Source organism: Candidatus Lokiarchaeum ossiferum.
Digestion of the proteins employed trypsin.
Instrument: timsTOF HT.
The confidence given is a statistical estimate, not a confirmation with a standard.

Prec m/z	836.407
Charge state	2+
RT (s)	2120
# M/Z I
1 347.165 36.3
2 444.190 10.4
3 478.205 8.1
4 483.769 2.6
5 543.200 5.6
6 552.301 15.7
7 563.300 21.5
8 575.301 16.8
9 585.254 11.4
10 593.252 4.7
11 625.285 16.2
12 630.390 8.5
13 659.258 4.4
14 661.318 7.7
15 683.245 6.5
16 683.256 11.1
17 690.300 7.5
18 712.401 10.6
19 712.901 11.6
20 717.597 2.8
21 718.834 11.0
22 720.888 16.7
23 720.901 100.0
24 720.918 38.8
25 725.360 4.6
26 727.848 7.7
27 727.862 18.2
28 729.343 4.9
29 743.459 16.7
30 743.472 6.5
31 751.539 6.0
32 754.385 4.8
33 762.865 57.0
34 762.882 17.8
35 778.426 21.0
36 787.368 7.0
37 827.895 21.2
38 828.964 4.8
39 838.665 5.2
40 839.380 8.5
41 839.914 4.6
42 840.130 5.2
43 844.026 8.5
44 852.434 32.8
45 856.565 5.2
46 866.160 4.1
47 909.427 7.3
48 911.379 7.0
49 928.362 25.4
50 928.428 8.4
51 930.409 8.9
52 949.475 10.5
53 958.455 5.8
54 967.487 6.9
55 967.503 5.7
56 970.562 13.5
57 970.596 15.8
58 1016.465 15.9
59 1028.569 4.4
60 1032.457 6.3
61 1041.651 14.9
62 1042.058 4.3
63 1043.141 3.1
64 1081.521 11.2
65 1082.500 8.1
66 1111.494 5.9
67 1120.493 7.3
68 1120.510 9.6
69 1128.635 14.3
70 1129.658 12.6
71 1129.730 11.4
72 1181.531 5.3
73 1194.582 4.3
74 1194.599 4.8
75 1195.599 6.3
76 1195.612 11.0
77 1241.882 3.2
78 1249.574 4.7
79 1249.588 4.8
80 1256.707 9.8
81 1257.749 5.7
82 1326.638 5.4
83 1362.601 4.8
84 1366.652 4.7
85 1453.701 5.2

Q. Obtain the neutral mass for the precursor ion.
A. Take the m/z, subtract 1.00728, multiply what remains by 2, and you get 1670.799 Da.

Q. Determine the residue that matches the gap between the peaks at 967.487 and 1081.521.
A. A residue mass of 114.043, that of asparagine (N), matches the observed gap of 114.034.

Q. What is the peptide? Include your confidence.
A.
1. FAQMINDKGDELYK (0.99)

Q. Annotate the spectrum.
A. {"y4+": 552.301, "y7+": 852.434, "y8+": 967.487, "y9+": 1081.521, "y10+": 1194.599, "y12+": 1453.701, "y13++": 762.865, "b3+": 347.165, "b4+": 478.205, "b10+": 1120.510, "b11+": 1249.574, "b11++": 625.285, "y8-H2O+": 949.475, "y12-NH3++": 718.834, "parent-NH3++": 827.895, "y10+ isotope": 1195.599}